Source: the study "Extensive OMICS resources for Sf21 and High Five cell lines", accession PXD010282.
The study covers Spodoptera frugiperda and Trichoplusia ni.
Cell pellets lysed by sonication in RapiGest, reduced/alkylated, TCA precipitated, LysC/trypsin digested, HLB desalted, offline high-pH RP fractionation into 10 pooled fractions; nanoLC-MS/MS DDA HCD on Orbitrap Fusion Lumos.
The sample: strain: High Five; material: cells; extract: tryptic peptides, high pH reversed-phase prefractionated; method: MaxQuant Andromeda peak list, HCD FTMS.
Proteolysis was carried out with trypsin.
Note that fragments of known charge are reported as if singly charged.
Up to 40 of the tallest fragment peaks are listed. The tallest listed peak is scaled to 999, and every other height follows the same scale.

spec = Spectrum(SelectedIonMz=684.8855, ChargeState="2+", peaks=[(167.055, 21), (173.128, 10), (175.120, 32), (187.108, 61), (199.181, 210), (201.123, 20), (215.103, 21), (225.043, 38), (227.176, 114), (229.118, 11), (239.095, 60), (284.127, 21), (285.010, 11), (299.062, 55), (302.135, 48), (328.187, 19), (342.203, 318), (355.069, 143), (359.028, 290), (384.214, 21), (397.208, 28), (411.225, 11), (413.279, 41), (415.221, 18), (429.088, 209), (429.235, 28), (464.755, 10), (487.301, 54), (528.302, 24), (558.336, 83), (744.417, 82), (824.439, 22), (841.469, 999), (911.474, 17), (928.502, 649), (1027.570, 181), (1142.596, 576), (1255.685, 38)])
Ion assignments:
175.120: y1 +R
487.301: y4 +AQL
558.336: y5 +A
744.417: y6 +W
841.469: y7 +P
928.502: y8 +S
464.755: y8^2
1027.570: y9 +V
1142.596: y10 +D
1255.685: y11 +L
227.176: b2 +LL
342.203: b3 +D
528.302: b5 +VS
824.439: y7-NH3
911.474: y8-NH3
199.181: a2
187.108: internal-VS
201.123: internal-LD-CO
215.103: internal-DV
229.118: internal-LD
284.127: internal-DVS-H2O
302.135: internal-DVS
328.187: internal-LDV
415.221: internal-LDVS
Putative peptide: LLDVSPWAAQLR
Posterior probability: 0.99
Chemical formula: C63H101N17O17
Mass error: +0.2 ppm
Share of listed intensity explained: 79%
Bond coverage: 9 of 11
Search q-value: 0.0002
From protein: DnaJ homolog subfamily C member 3 (LOC113493013, A0A7E5VE52)
Location: 176-187
Residues the ladder does not order: A9-L11